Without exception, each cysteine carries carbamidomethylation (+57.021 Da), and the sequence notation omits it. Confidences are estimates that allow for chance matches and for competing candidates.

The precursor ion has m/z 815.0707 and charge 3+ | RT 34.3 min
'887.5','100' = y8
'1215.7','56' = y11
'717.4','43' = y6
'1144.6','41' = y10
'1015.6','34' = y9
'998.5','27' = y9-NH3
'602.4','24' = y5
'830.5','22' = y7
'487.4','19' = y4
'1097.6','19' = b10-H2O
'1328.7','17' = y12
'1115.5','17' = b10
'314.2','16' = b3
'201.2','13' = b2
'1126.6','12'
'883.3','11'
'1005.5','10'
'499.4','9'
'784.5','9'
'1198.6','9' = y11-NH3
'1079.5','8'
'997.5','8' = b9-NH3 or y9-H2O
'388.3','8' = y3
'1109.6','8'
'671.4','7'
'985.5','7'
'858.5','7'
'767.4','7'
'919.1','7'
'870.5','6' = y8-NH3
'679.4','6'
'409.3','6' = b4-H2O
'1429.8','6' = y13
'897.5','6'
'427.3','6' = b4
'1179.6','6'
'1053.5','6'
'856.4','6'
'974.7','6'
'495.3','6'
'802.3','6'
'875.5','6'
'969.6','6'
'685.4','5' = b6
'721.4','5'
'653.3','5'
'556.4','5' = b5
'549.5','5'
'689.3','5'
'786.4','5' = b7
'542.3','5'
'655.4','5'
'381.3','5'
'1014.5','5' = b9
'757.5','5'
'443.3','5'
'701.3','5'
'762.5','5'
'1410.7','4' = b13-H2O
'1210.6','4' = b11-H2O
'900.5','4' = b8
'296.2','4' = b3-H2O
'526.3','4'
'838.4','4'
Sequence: EAIIEETNNTLAEQGLDDVNVR, 0.99
Formula: C101H167N29O41 | Calculated mass: 2442.1874 Da | Share of listed intensity explained: 71% | Bonds covered: 18 of 21 | Residues the ladder does not order: E1-A2, N20-R22

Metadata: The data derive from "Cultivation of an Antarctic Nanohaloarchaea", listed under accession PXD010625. Conditions of this sample: run type: fraction series; organism: Candidatus Nanohaloarchaeum antarcticus with Halorubrum lacusprofundi (enrichment co-culture); material: cells (whole cell protein extract); extract: SDS-PAGE gel slice, in-gel trypsin digest; fraction: gel slice below 52 kDa. The peptides result from digestion with trypsin. Run on Orbitrap Fusion Lumos. Fragments were measured at unit resolution, so match them within 0.5 m/z.